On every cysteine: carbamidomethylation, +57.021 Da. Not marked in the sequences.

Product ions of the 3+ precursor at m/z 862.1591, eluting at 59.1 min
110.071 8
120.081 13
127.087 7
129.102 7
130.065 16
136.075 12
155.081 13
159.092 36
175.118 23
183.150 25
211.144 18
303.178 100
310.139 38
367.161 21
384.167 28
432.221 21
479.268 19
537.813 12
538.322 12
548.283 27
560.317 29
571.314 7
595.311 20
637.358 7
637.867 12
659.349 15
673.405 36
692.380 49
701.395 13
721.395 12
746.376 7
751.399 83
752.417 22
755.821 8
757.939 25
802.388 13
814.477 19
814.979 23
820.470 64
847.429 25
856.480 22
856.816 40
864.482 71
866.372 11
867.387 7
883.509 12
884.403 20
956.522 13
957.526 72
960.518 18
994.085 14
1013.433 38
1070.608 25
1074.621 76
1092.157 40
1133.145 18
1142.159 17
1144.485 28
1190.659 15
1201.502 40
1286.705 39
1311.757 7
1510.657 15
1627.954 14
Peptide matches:
  WSQPVHVARVLGALLHFLKEQR, 99%
Modified residues: none; Molecular formula: C120H190N36O28; Error: +0.2 ppm; Cleavages seen: 12 of 21; Taxon: Homo sapiens; Observed mass: 2583.455 Da; Order taken from the database: W1-Q3, P4-V5, H6-L11, G12-A13
Assigned peaks:
110.071,immonium H
120.081,immonium F
159.092,immonium W
175.118,y1
303.178,y2
384.167,b3-H2O
432.221,y3
479.268,y7++
560.317,y4
637.358,b11++
673.405,y5
692.380,b13-H2O++
701.395,b13++
757.939,b14++
814.477,b15++
814.979,b15++ iso1
820.470,y6
856.480,p-NH3+++
856.816,p-NH3+++ iso1
956.522,b17++
957.526,y7
994.085,y17++
1070.608,y8
1092.157,y19++
1133.145,b20-NH3++
1311.757,y11
1627.954,b15

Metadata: The analysed material came from Homo sapiens. The proteins had been digested by trypsin. The fragmentation method was HCD.